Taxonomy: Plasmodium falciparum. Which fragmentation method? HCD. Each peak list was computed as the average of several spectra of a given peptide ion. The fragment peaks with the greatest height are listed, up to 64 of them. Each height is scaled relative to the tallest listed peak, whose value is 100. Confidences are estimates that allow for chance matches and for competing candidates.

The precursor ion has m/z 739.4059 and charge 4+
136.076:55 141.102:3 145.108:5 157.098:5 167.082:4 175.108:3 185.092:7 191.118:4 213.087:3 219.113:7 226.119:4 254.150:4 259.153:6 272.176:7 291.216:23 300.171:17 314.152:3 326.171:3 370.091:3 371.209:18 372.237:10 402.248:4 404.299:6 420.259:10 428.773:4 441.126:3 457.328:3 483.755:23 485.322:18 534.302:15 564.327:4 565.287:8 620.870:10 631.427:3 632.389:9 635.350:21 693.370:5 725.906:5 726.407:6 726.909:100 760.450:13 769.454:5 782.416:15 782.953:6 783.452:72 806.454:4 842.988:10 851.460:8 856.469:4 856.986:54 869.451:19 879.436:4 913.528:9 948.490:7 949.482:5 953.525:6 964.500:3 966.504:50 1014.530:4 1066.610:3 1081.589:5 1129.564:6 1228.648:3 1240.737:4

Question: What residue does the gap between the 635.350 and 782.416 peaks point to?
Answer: A residue mass of 147.068, that of phenylalanine (F), matches the observed gap of 147.066.

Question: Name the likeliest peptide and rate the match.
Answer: (+144.10)-NLLFQPNRLPDIFIYPSFTNEK(+144.10) (confidence 99%)

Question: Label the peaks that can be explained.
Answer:
136.076  Imm-Y
145.108  tag ion
157.098  internal PS-CO
167.082  internal PS-H2O
185.092  internal PS
213.087  internal PD
226.119  internal QP
259.153  b1
291.216  y1
326.171  internal LPD
372.237  b2
402.248  y2-H2O
420.259  y2
457.328  a3
483.755  y7++
485.322  b3
534.302  y3
564.327  b8++
565.287  y8++
620.870  b9++
632.389  b4
635.350  y4
693.370  internal PNRLPD
726.909  b11++
760.450  b5
782.416  y5
783.452  b12++
856.986  b13++
869.451  y6
913.528  b14++
948.490  y7-H2O
949.482  y7-NH3
966.504  y7
1129.564  y8
1240.737  b9

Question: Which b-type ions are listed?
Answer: b1, b2, b3, b4, b5, b8, b9, b11, b12, b13 and b14.

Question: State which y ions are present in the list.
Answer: y1, y2, y3, y4, y5, y6, y7 and y8.